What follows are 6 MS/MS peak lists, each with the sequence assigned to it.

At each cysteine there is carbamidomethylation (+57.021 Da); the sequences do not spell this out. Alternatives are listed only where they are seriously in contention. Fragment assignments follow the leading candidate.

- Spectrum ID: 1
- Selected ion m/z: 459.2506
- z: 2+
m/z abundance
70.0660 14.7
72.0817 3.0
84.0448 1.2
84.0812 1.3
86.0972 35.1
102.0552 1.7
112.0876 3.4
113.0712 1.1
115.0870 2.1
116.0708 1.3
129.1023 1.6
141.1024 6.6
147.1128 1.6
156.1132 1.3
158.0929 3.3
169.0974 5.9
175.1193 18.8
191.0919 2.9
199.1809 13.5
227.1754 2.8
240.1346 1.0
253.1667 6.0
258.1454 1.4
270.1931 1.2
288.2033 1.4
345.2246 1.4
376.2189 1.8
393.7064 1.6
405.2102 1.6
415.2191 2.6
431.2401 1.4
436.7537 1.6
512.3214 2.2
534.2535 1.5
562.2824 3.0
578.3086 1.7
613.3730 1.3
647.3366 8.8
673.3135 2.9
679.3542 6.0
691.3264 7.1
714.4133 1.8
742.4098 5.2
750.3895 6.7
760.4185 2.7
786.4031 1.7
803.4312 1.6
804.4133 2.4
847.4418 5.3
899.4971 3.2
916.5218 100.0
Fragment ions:
147.1128,y1 +K
376.2189,y3 +TQ
562.2824,y5 +GE
691.3264,y6 +E
804.4133,y7 +L
227.1754,b2 +LL
129.1023,y1-H2O
258.1454,y2-NH3
673.3135,y6-H2O
786.4031,y7-H2O
393.7064,y7-H2O²⁺
199.1809,a2
84.0448,immonium E-H2O
84.0812,immonium K-NH3
86.0972,immonium L/I
102.0552,immonium E
Putative IDs:
1. LLEGETQK (0.99)
PTMs: none | Calculated monoisotopic mass: 916.4866 Da | Stretches of unproven order: G4-E5, T6-Q7

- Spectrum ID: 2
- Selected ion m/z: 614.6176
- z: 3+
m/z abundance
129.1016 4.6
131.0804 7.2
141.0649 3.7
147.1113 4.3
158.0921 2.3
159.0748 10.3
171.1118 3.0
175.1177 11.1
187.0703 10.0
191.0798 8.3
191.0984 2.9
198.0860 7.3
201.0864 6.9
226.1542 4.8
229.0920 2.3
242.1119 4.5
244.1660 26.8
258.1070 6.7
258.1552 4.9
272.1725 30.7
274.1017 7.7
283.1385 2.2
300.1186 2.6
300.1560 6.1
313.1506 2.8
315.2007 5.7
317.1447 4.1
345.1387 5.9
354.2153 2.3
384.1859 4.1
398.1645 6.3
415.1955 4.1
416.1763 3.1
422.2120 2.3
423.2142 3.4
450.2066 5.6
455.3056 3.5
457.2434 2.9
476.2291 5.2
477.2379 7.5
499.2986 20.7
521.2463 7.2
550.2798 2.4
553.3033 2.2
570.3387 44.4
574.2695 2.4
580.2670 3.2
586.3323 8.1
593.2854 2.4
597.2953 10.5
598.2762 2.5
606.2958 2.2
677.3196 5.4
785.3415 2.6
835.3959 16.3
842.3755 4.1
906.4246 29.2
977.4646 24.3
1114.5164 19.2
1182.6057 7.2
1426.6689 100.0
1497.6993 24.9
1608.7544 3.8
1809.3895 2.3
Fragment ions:
175.1177,y1 +R
477.2379,y5
606.2958,y6 +E
677.3196,y7 +A
835.3959,y9 +GT
906.4246,y10 +A
977.4646,y11 +A
1114.5164,y12 +H
593.2854,y13²⁺ +A
1426.6689,y16 +PGS
1497.6993,y17 +A
842.3755,y19²⁺ +GE
159.0748,b2 +AS
345.1387,b4 +GE
416.1763,b5 +A
158.0921,y1-NH3
1608.7544,y18-H2O
141.0649,b2-H2O
198.0860,b3-H2O
398.1645,b5-H2O
574.2695,b14-H2O²⁺
131.0804,a2
317.1447,a4
187.0703,GE internal
201.0864,EA internal
242.1119,PGS internal
258.1070,GEA internal
274.1017,SGE internal
313.1506,APGS internal
450.2066,PGSAH internal
521.2463,PGSAHA internal
Putative IDs:
1. ASGEAPGSAHAAGTAEGGTSR (0.99)
PTMs: none | Calculated monoisotopic mass: 1840.8300 Da | Stretches of unproven order: A1-S2, G3-E4, P6-S8, G13-T14, G17-S20

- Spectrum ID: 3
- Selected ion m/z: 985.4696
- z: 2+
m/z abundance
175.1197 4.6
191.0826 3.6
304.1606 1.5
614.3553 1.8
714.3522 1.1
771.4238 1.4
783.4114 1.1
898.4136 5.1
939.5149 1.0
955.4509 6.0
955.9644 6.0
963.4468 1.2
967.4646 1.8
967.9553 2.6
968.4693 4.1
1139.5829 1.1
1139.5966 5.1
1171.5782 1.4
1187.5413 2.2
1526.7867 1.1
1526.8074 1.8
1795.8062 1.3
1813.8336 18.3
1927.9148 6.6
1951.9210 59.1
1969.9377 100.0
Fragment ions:
175.1197,y1 +R
304.1606,y2 +E
783.4114,y6
939.5149,y7 +R
1139.5966,y9 +AE
1187.5413,b13
1795.8062,b18
898.4136,b18²⁺
1969.9377,parent
Putative IDs:
1. SGSATAGPSDAERPPREER (0.90)
PTMs: none | Calculated monoisotopic mass: 1968.9249 Da | Stretches of unproven order: S1-D10, A11-E12, P14-E17

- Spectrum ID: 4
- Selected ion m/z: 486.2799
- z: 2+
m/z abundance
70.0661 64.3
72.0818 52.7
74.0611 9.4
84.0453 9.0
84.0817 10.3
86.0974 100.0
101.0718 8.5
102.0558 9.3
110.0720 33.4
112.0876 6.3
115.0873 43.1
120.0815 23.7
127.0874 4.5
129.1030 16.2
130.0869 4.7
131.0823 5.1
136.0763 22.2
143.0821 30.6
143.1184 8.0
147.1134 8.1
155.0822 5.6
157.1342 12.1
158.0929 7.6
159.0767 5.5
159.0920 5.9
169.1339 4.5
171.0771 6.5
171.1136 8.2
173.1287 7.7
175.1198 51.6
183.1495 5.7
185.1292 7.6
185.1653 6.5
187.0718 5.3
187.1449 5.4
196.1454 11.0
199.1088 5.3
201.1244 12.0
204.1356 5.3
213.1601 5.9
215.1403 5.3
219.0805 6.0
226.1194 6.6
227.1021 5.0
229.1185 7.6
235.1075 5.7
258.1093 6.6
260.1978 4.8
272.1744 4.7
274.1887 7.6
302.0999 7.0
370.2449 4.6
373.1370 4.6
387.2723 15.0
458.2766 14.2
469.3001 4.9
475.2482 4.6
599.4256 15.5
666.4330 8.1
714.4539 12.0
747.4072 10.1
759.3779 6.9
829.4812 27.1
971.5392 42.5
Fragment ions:
175.1198,y1 +R
274.1887,y2 +V
387.2723,y3 +L
599.4256,y5 +LV
714.4539,y6 +D
829.4812,y7 +D
143.0821,b2 +AA
258.1093,b3 +D
373.1370,b4 +D
158.0929,y1-NH3
370.2449,y3-NH3
115.0873,a2
159.0767,AD-CO internal
185.1653,LV-CO internal
187.0718,AD internal
201.1244,DL-CO internal
213.1601,LV internal
229.1185,DL internal
302.0999,ADD internal
72.0818,immonium V
86.0974,immonium L/I
112.0876,immonium R-NH3
Putative IDs:
1. AADDLVLVR (0.99)
PTMs: none | Calculated monoisotopic mass: 970.5447 Da | Stretches of unproven order: L5-V6

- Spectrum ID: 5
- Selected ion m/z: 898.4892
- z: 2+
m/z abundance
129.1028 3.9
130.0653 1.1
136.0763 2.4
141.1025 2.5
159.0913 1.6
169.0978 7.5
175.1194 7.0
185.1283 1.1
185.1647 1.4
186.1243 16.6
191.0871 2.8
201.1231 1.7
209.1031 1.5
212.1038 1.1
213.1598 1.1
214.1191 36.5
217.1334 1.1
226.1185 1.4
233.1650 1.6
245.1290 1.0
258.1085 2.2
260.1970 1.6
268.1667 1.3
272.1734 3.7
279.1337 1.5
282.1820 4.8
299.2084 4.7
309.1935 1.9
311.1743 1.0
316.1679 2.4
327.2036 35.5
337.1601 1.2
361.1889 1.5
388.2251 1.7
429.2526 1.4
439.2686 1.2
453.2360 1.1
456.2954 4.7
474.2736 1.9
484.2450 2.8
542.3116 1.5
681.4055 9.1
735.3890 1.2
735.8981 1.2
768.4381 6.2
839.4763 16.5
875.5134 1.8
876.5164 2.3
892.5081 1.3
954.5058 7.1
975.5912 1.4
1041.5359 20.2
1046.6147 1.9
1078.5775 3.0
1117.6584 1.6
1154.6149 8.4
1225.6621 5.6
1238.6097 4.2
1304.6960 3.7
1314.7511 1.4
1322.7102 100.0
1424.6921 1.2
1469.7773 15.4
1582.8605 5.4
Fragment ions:
175.1194,y1 +R
456.2954,y4 +PAL
681.4055,y6 +PQ
768.4381,y7 +S
839.4763,y8 +A
954.5058,y9 +D
1041.5359,y10 +S
1154.6149,y11 +L
1225.6621,y12 +A
1322.7102,y13 +P
1469.7773,y14 +F
735.3890,y14²⁺
1582.8605,y15 +L
214.1191,b2 +NV
327.2036,b3 +L
474.2736,b4 +F
439.2686,y4-NH3
1304.6960,y13-H2O
309.1935,b3-H2O
186.1243,a2
299.2084,a3
141.1025,PA-CO internal
169.0978,PA internal
185.1283,AL internal
185.1647,VL-CO internal
201.1231,LS internal
213.1598,VL internal
217.1334,FP-CO internal
226.1185,PQ internal
245.1290,FP internal
282.1820,PAL internal
316.1679,FPA internal
429.2526,LFPA internal
484.2450,PALSD internal
Putative IDs:
1. NVLFPALSDASPQPALR (0.99)
PTMs: none | Calculated monoisotopic mass: 1794.9628 Da | Stretches of unproven order: N1-V2, P12-Q13, P14-L16

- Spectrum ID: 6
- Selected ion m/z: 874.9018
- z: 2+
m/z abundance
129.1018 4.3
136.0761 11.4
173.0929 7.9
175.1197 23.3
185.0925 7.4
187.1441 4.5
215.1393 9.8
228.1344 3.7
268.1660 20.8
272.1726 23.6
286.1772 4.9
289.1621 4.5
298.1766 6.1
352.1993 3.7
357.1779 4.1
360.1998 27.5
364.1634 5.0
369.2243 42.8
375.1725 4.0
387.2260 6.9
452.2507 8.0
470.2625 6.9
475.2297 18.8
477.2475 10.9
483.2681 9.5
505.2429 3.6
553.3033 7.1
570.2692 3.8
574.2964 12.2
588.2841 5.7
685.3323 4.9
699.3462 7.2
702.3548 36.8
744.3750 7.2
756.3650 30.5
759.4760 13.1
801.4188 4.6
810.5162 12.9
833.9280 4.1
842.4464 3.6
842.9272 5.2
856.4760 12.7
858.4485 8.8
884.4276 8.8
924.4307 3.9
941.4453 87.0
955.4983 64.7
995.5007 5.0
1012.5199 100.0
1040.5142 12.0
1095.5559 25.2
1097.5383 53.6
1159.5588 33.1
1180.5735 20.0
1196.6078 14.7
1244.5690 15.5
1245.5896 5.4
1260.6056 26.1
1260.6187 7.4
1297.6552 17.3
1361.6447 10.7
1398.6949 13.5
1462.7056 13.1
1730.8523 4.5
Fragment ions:
175.1197,y1 +R
272.1726,y2 +P
369.2243,y3 +P
483.2681,y4 +N
699.3462,y6 +SE
756.3650,y7 +G
884.4276,y8 +Q
941.4453,y9 +G
1040.5142,y10 +V
1097.5383,y11 +G
1244.5690,y12 +M[Oxidation]
505.2429,b6
352.1993,y3-NH3
1180.5735,y12-CH4SO
477.2475,a6
228.1344,GGL internal
375.1725,GGLM[Oxidation] internal
136.0761,immonium Y
Putative IDs:
1. GGYGGLM[Oxidation]GVGQGSENPPR (0.99)
PTMs: oxidation on M7 | Calculated monoisotopic mass: 1747.7948 Da | Stretches of unproven order: G1-L6, S13-E14

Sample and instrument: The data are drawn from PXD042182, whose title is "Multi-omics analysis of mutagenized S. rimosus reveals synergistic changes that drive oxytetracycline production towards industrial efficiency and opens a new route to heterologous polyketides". Sampled organism(s): Streptomyces rimosus subsp. rimosus. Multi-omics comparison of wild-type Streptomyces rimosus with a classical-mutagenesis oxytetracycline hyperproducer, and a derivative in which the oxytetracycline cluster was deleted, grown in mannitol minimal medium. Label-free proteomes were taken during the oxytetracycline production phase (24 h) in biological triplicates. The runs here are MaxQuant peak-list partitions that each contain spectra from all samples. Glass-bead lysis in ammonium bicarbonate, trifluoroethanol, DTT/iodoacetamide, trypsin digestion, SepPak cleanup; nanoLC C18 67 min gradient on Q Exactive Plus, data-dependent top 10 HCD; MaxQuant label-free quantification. Enzyme used for proteolysis: trypsin. Peaks come from MaxQuant's processed lists, in which most multiply charged fragments are given as 1+.